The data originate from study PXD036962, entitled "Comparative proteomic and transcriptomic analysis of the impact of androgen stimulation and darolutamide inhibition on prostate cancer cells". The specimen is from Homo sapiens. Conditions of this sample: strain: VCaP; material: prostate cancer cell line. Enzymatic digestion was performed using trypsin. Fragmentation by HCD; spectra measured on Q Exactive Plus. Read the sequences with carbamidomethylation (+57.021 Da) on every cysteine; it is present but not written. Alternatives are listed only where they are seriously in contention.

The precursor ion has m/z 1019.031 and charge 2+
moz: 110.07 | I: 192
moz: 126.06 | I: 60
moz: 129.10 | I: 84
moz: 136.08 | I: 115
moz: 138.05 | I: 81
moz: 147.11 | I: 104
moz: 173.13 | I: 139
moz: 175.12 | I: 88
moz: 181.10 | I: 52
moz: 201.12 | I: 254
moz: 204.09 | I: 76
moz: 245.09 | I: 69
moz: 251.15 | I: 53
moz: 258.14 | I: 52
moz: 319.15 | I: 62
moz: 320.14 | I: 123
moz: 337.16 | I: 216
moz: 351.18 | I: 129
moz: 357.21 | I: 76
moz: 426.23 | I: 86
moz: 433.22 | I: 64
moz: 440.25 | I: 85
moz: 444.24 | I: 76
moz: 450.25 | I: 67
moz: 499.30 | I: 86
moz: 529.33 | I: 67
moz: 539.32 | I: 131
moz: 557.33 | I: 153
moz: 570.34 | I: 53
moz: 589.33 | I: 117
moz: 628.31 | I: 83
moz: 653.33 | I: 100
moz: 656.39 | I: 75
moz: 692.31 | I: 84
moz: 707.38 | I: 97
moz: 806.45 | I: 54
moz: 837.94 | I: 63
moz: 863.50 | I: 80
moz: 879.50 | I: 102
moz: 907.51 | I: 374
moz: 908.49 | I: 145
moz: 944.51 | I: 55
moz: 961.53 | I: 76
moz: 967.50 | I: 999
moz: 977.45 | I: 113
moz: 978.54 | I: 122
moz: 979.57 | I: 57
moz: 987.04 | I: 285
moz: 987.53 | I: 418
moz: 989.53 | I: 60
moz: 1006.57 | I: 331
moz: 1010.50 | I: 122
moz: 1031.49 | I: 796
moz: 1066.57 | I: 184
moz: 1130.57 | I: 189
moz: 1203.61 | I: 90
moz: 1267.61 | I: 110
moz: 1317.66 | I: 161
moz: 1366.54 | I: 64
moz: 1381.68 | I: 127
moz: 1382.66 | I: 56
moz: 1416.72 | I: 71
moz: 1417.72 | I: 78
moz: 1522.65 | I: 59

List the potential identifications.
TVVSGLVNHVPLEQM(+15.99)QNR
Est. probability: 0.98
Competing matches: n/a

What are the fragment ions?
110.07 -> H immonium; 173.13 -> a2; 175.12 -> y1; 201.12 -> b2; 258.14 -> internal SGL; 351.18 -> internal VNH; 357.21 -> internal VSGL; 426.23 -> b5-H2O; 444.24 -> b5; 450.25 -> internal VNHV; 529.33 -> a6; 539.32 -> b6-H2O; 557.33 -> b6; 628.31 -> y5-CH4SO; 656.39 -> b7; 692.31 -> y5; 907.51 -> b9; 967.50 -> y8-CH4SO; 987.04 -> precursor-CH4SO^2; 987.53 -> precursor-CH4SO^2 iso1; 989.53 -> b10-NH3; 1006.57 -> b10; 1010.50 -> precursor-NH3^2; 1031.49 -> y8; 1066.57 -> y9-CH4SO; 1130.57 -> y9; 1267.61 -> y10; 1317.66 -> y11-CH4SO; 1381.68 -> y11